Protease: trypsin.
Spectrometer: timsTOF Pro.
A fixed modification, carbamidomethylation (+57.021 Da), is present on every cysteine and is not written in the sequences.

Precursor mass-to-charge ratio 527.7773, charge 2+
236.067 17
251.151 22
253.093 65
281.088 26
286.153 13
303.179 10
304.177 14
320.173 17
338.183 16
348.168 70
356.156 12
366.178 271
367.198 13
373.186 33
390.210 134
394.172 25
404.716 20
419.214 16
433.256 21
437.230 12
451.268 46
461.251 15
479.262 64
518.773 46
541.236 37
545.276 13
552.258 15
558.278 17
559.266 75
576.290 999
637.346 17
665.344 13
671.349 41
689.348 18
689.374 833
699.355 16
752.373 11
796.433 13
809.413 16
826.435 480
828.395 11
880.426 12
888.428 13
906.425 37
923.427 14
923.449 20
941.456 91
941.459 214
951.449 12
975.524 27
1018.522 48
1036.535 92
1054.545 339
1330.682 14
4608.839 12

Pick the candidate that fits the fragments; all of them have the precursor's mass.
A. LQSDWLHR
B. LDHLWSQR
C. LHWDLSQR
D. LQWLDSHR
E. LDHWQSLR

Result: B, LDHLWSQR. b and y ions matched to peaks: 2 for A, 11 for B, 9 for C, 2 for D and 6 for E.

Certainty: near certain, 99%
Interpreted peaks: 303.179 -> y2 | 390.210 -> y3 | 576.290 -> y4 | 689.374 -> y5 | 826.435 -> y6 | 941.459 -> y7 | 366.178 -> b3 | 479.262 -> b4 | 665.344 -> b5 | 752.373 -> b6 | 880.426 -> b7 | 286.153 -> y2-NH3 | 373.186 -> y3-NH3 | 558.278 -> y4-H2O | 559.266 -> y4-NH3 | 809.413 -> y6-NH3 | 404.716 -> y6-H2O++ | 923.449 -> y7-H2O | 348.168 -> b3-H2O | 461.251 -> b4-H2O | 338.183 -> a3 | 451.268 -> a4 | 637.346 -> a5 | 518.773 -> parent-H2O++ | 1054.545 -> parent | 251.151 -> int(HL) | 253.093 -> int(DH) | 437.230 -> int(HLW) | 552.258 -> int(DHLW)